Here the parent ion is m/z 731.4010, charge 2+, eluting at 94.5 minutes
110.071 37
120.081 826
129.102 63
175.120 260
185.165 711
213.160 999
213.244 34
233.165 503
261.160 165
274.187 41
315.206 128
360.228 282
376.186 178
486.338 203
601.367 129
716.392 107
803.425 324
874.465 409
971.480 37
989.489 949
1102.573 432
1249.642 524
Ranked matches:
#1 VLFLDASDDVLVR [98%]
Molecular formula: C66H108N16O21
Observed mass: 1460.787 Da
Annotation:
110.071 37 unassigned
120.081 826 immonium F
129.102 63 unassigned
175.120 260 y1+
185.165 711 a2+
213.160 999 b2+
213.244 34 unassigned
233.165 503 internal-LF-CO
261.160 165 internal-LF
274.187 41 y2+
315.206 128 unassigned
360.228 282 b3+
376.186 178 internal-FLD
486.338 203 y4+
601.367 129 y5+
716.392 107 y6+
803.425 324 y7+
874.465 409 y8+
971.480 37 y9-H2O+
989.489 949 y9+
1102.573 432 y10+
1249.642 524 y11+

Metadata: The sample material stems from Microbacterium sp. Conditions of this sample: strain: HG3. Enzyme used for proteolysis: trypsin. Which instrument? Q Exactive HF.